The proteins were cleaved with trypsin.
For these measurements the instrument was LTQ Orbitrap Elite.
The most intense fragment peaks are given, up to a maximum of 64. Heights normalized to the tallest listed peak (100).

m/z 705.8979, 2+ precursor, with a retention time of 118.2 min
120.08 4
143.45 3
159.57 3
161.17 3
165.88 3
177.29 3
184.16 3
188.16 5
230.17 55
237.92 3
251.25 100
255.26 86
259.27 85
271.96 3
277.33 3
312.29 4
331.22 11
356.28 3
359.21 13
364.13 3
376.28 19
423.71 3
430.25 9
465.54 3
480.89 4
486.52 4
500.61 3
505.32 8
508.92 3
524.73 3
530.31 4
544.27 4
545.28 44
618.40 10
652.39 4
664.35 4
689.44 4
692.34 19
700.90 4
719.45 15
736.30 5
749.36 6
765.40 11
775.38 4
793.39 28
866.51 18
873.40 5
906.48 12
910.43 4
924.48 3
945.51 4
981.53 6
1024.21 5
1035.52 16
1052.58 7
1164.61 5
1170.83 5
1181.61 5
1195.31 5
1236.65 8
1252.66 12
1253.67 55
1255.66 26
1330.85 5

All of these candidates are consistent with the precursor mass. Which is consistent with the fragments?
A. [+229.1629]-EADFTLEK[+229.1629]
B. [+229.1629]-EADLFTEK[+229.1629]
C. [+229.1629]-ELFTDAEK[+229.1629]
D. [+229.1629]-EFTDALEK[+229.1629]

Option A. Matches (b and y ions) = 13 for A, 10 for B, 6 for C and 9 for D.

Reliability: confident, 99%
Fragment ions: y1 = 376.28; y2 = 505.32; y3 = 618.40; y4 = 719.45; y5 = 866.51; y7 = 1052.58; b1 = 359.21; b2 = 430.25; b3 = 545.28; b4 = 692.34; b5 = 793.39; b6 = 906.48; b7 = 1035.52; b5-H2O = 775.38; a1 = 331.22; a4 = 664.35; a5 = 765.40; imm F = 120.08; intact tag = 230.17